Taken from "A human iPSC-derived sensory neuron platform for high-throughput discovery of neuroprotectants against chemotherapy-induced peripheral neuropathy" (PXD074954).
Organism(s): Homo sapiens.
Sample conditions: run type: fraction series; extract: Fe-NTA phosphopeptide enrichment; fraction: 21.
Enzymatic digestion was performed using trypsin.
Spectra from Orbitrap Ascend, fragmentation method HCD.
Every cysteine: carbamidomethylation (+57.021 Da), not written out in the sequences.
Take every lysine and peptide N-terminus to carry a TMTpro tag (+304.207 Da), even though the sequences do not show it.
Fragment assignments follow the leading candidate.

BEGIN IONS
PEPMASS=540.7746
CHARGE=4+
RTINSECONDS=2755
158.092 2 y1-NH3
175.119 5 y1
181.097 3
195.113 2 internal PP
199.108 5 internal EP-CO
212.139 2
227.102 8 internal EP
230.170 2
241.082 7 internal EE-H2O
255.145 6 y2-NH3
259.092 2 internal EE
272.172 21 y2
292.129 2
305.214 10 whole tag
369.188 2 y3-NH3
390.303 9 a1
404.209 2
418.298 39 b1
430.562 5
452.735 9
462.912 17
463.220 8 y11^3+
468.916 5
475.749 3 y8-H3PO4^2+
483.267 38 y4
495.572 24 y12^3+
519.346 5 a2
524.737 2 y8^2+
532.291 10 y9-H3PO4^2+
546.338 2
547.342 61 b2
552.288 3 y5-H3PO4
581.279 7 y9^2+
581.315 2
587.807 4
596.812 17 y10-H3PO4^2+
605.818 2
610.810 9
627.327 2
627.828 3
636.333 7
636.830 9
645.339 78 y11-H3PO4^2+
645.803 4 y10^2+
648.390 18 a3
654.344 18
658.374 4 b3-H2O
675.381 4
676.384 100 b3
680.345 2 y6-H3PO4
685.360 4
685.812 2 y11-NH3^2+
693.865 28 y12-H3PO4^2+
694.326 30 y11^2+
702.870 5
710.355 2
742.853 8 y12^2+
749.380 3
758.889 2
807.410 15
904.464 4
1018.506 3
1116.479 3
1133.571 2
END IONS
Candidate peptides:
#1 LEEPPELNRQS[+79.9663]PNPR: secure, 99%
Mods: phosphorylation on S11 | Elemental formula: C83[13C]7H148N25[15N]2O32P | Calculated monoisotopic mass: 2159.0697 Da | Bonds covered: 10 of 14 | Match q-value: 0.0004 | Protein match: Interferon regulatory factor 2-binding protein 2 (IRF2BP2, Q7Z5L9) | Position in protein: 165-179 | Species: Homo sapiens | Measured neutral mass: 2159.069 Da